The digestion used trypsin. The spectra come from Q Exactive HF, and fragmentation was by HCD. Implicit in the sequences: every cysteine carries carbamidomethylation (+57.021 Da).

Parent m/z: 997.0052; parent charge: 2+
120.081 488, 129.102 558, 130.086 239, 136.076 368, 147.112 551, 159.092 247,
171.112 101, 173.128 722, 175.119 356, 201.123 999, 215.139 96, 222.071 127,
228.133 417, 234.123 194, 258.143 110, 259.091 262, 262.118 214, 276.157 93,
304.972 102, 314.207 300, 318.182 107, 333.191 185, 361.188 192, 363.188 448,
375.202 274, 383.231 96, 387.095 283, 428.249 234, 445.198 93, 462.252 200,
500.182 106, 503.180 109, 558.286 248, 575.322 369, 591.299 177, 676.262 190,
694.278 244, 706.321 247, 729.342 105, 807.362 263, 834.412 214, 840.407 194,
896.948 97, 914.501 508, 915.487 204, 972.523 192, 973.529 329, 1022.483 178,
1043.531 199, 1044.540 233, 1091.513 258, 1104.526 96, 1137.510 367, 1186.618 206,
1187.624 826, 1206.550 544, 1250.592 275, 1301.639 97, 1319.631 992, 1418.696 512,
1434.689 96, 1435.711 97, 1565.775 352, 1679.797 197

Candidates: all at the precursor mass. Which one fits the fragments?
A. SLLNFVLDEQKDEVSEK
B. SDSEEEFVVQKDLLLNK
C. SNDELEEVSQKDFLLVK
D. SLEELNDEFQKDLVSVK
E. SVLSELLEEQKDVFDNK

The answer is A. b and y ions matched in the spectrum: 19 for A, 1 for B, 1 for C, 3 for D and 1 for E.

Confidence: secure
Labelled peaks:
ion	m/z
F immonium	120.081
y1-H2O	129.102
y1-NH3	130.086
y1	147.112
a2	173.128
b2	201.123
LN internal	228.133
NF-CO internal	234.123
y2-H2O	258.143
NF internal	262.118
y2	276.157
b3	314.207
NFV internal	361.188
y3	363.188
LNF internal	375.202
b4	428.249
y4	462.252
b5-NH3	558.286
b5	575.322
y5	591.299
y6	706.321
y7	834.412
y14(2+)	840.407
y15(2+)	896.948
y9	1091.513
y10	1206.550
y11-H2O	1301.639
y11	1319.631
y12	1418.696
y13	1565.775
y14	1679.797